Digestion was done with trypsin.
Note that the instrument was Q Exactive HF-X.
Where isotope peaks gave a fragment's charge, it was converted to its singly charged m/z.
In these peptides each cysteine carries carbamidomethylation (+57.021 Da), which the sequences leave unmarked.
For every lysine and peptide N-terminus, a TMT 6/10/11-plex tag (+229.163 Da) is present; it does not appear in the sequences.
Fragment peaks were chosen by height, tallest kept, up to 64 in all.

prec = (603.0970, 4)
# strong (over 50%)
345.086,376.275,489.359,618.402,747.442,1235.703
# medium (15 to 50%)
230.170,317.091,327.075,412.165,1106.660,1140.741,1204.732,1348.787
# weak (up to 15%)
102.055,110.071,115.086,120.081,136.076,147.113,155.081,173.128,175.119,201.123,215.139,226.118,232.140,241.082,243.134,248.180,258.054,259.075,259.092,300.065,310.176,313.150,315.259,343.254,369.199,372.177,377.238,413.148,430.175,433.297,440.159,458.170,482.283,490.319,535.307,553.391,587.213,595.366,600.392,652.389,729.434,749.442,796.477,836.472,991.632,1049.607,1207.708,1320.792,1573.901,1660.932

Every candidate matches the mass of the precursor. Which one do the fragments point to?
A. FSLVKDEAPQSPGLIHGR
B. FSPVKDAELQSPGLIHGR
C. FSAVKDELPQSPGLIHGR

C, namely FSAVKDELPQSPGLIHGR. b and y ions with a match: 12 for A, 11 for B and 16 for C.

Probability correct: 0.99
Assignments: imm E at 102.055, imm H at 110.071, imm F at 120.081, y1 at 175.119, tag ion at 230.170, y2 at 232.140, internal-PQS at 313.150, y3 at 369.199, b1 at 377.238, y4 at 482.283, b3 at 535.307, y5 at 595.366, y6 at 652.389, y7 at 749.442, y8 at 836.472, b5 at 991.632, b6 at 1106.660, a7 at 1207.708, b7 at 1235.703, a8 at 1320.792, b8 at 1348.787, b10 at 1573.901, b11 at 1660.932